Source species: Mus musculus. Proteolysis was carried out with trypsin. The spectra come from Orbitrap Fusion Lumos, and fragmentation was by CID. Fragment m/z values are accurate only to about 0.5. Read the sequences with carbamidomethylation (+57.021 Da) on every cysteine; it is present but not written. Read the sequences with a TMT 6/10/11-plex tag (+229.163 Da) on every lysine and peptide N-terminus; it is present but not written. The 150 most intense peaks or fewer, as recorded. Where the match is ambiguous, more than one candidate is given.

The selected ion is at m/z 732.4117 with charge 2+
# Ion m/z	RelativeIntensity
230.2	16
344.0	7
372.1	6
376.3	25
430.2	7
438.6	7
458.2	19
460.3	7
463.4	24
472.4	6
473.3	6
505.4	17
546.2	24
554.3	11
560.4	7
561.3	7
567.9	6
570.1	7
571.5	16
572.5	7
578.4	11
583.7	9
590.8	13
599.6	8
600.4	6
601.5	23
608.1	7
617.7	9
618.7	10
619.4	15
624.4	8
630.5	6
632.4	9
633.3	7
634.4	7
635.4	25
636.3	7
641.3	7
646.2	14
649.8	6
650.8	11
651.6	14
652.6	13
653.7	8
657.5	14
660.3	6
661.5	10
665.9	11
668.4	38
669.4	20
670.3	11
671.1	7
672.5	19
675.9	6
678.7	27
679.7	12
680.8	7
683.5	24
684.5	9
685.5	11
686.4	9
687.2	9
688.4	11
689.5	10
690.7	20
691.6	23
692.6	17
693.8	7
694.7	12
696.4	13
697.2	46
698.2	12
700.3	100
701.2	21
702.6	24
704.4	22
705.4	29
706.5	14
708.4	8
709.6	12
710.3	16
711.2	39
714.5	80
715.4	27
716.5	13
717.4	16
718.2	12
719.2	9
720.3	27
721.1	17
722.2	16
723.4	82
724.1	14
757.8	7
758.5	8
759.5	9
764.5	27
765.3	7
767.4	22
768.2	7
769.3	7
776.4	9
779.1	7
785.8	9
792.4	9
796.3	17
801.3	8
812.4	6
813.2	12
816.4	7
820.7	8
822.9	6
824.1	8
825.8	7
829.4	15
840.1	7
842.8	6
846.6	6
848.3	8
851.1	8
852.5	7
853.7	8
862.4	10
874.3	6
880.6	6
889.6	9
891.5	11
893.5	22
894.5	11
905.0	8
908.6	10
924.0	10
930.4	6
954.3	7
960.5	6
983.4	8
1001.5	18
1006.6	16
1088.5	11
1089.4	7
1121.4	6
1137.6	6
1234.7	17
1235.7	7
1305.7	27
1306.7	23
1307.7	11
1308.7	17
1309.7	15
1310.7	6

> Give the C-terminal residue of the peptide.
Lysine, symbol K.

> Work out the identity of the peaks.
376.3  y1
430.2  a2
458.2  b2
463.4  y2
571.5  b3
572.5  b3 isotope
635.4  y4
636.3  y4 isotope
700.3  b4
701.2  b4 isotope
723.4  precursor-H2O++
764.5  y5
765.3  y5 isotope
829.4  b5
893.5  y6
894.5  y6 isotope
1001.5  b7
1006.6  y7
1088.5  b8
1089.4  b8 isotope
1137.6  y8

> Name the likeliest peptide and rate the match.
PMLEETASK - very high, 99%

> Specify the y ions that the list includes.
y1, y2, y4, y5, y6, y7 and y8.

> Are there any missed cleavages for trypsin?
There are none.

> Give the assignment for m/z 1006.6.
m/z 1006.6 represents y7, namely the last 7 residues (LEETASK), charge 1+.

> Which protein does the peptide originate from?
Epidermal growth factor receptor substrate 15 (Eps15, P42567), residues 757 to 765.